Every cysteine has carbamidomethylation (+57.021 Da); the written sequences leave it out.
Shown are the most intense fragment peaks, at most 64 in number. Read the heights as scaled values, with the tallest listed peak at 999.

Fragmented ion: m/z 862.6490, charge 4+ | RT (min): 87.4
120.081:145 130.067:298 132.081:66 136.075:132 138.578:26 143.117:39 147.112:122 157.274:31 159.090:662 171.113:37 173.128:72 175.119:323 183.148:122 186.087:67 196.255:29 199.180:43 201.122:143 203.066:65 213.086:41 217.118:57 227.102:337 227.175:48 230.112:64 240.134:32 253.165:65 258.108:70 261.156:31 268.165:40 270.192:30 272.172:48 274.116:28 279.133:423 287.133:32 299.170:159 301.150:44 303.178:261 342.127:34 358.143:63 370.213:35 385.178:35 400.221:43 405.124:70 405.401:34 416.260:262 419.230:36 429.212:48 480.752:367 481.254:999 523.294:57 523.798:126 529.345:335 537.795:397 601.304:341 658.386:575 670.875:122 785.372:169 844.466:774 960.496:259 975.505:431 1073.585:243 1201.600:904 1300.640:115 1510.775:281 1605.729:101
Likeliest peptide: VAQTQAGEAAGGWTGQESLSDSDPEMWELLQR (0.90)
Molecular formula: C146H223N41O54S | Monoisotopic mass: 3446.5685 Da | Error: -0.5 ppm | Explained intensity: 58% | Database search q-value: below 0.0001 | Protein: Serine hydroxymethyltransferase, mitochondrial (Shmt2, Q9CZN7) | Location: 31-62 | Order taken from the database: V1-A2, Q5-E8, A9-L19, S20-D23, P24-E25
Peaks accounted for: a2+ at 143.117, imm(W) at 159.090, b2+ at 171.113, SL-CO internal at 173.128, y1+ at 175.119, GQ internal at 186.087, LL-CO internal at 199.180, SL internal at 201.122, SD internal at 203.066, DP internal at 213.086, PE internal at 227.102, LL internal at 227.175, QT internal at 230.112, QE internal at 258.108, TGQ internal at 287.133, b3+ at 299.170, AQT internal at 301.150, y2+ at 303.178, DPE internal at 342.127, PEM internal at 358.143, b4+ at 400.221, SDSD internal at 405.124, y3+ at 416.260, WEL internal at 429.212, y4+ at 529.345, y9++ at 601.304, y5+ at 658.386, b8+ at 785.372, y6+ at 844.466, y7+ at 975.505, y9+ at 1201.600, y13+ at 1605.729

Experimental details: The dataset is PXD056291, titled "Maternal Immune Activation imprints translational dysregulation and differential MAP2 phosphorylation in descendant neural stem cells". Species: Mus musculus. Digested with trypsin. Run on Q Exactive.